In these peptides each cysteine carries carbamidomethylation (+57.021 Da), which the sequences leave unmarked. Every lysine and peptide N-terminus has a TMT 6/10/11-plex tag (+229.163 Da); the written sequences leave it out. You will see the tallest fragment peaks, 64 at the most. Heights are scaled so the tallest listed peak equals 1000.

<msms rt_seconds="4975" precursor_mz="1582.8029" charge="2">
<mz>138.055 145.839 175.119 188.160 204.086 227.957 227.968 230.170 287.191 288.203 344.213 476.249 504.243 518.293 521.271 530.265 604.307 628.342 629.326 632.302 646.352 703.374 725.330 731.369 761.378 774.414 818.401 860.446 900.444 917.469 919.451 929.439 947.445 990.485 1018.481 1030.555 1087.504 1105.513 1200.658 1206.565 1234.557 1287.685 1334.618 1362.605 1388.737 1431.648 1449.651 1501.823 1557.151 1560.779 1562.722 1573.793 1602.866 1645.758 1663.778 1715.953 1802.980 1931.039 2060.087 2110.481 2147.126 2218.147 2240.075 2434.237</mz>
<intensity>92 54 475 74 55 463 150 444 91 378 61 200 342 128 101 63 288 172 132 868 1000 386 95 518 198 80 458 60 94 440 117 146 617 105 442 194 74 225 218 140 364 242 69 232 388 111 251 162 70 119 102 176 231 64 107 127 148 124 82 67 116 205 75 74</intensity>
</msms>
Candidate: GGCQVSEASEQSLTITSGLLGVDQTELR
Reliability: 99%
Next best: none in contention
Mods: only the fixed ones | Chemical formula: C128[13C]4H223N36[15N]O50S | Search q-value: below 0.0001 | Protein match: Myosin heavy chain 95F (jar, Q01989) | Position in protein: 360-387 | Measured neutral mass: 3163.591 Da
Fragment annotation: 175.119 [y1] | 230.170 [whole tag] | 287.191 [b1] | 288.203 [y2] | 344.213 [b2] | 476.249 [a3] | 504.243 [b3] | 518.293 [y4] | 604.307 [a4] | 628.342 [y5-H2O] | 629.326 [y5-NH3] | 632.302 [b4] | 646.352 [y5] | 703.374 [a5] | 731.369 [b5] | 761.378 [y6] | 818.401 [b6] | 860.446 [y7] | 900.444 [y8-NH3] | 917.469 [y8] | 919.451 [a7] | 929.439 [b7-H2O] | 947.445 [b7] | 990.485 [a8] | 1018.481 [b8] | 1030.555 [y9] | 1087.504 [b9-H2O] | 1105.513 [b9] | 1200.658 [y11] | 1206.565 [a10] | 1234.557 [b10] | 1287.685 [y12] | 1334.618 [a11] | 1362.605 [b11] | 1388.737 [y13] | 1431.648 [b12-H2O] | 1449.651 [b12] | 1501.823 [y14] | 1562.722 [b13] | 1573.793 [p-H2O²⁺] | 1602.866 [y15] | 1645.758 [b14-H2O] | 1663.778 [b14] | 1715.953 [y16] | 1802.980 [y17] | 1931.039 [y18] | 2060.087 [y19] | 2147.126 [y20] | 2218.147 [y21] | 2434.237 [y23]

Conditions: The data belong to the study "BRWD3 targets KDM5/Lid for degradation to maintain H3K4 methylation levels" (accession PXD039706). The sample comes from Drosophila melanogaster. Experimental condition: material: embryos; time: 18-24 h after egg laying; extract: anti-HA immunoprecipitation; mixed conditions: BRWD3-HA IP and Oregon-R control IP, 3 replicates each. Protease for the digest: trypsin. Fragment spectra were generated by HCD and measured on Orbitrap Fusion.